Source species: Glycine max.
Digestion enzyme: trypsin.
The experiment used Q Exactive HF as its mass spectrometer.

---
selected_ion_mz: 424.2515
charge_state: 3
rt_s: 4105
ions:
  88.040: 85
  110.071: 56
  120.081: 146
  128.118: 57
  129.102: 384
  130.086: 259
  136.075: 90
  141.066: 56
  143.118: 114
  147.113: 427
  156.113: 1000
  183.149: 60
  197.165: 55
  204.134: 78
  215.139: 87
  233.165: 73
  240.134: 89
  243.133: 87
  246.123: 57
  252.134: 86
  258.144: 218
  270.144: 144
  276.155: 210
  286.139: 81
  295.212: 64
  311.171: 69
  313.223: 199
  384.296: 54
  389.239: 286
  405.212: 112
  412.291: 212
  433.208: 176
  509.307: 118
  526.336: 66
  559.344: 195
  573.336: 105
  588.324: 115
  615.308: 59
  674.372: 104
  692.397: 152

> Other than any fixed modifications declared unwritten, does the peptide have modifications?
No, there is none to report.

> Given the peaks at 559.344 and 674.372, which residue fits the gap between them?
Between the peaks lies a gap of 115.028, matching aspartate (D), for which the residue mass is 115.027.

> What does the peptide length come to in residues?
12 amino acid residues.

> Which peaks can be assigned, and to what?
147.113	y1
276.155	y2
389.239	y3
559.344	y5
674.372	y6
313.223	b3
412.291	b4
526.336	b5
129.102	y1-H2O
130.086	y1-NH3
258.144	y2-H2O
295.212	b3-H2O
509.307	b5-NH3
384.296	a4
286.139	int(DGI)
88.040	imm D

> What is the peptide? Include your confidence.
KALVNADGIIEK
ID confidence: near certain